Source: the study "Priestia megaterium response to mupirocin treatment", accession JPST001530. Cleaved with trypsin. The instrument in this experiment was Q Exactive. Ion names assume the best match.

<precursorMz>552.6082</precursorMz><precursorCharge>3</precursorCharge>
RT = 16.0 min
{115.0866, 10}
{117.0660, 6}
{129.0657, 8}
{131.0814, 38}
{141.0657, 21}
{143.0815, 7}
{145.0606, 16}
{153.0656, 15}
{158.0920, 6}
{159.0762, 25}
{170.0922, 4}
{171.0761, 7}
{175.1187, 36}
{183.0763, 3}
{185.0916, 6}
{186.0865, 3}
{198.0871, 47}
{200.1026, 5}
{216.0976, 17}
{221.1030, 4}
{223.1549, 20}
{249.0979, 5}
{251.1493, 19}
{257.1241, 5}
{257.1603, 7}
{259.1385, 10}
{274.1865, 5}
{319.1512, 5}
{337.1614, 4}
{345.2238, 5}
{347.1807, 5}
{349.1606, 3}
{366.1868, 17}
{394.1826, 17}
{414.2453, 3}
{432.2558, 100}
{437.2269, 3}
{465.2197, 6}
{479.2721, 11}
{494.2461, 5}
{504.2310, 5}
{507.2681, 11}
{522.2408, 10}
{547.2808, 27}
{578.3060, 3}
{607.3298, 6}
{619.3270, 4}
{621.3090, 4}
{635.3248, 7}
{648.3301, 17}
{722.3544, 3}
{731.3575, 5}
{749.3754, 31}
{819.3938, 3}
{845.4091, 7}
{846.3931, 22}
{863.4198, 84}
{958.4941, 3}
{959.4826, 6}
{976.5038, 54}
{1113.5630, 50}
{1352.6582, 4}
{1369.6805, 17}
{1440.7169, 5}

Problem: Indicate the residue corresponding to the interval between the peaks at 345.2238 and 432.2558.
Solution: The separation is 87.0320, consistent with serine (S) at residue mass 87.0320.

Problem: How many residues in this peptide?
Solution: It has 17 residues.

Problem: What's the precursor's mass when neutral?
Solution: From (m/z − 1.00728) × 3 we get 1654.803 Da.

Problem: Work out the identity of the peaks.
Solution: y4 at 432.26 | y8 at 863.42 | y9 at 976.50 | y10 at 1113.56 | internal-NT-H2O at 198.09 | internal-TG-CO at 131.08 | y1 at 175.12 | y7 at 749.38 | y5 at 547.28 | internal-TG at 159.08 | y8-NH3 at 846.39 | internal-TG-H2O at 141.07 | internal-HI-CO at 223.15 | internal-HI at 251.15 | y6 at 648.33 | internal-NT at 216.10 | y7-H2O²⁺ at 366.19 | internal-GA at 129.07 | y8-H2O at 845.41 | y2-NH3 at 257.16 | y9-NH3 at 959.48 | y1-NH3 at 158.09 | y2 at 274.19 | y3 at 345.22 | y11²⁺ at 621.31 | y9-H2O at 958.49 | internal-GQ at 186.09 | y4-H2O at 414.25

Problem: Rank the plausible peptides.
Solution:
* ATGAGGQHINTTDSAVR (confidence 99%)

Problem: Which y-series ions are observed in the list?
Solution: y1, y2, y3, y4, y5, y6, y7, y8, y9, y10 and y11.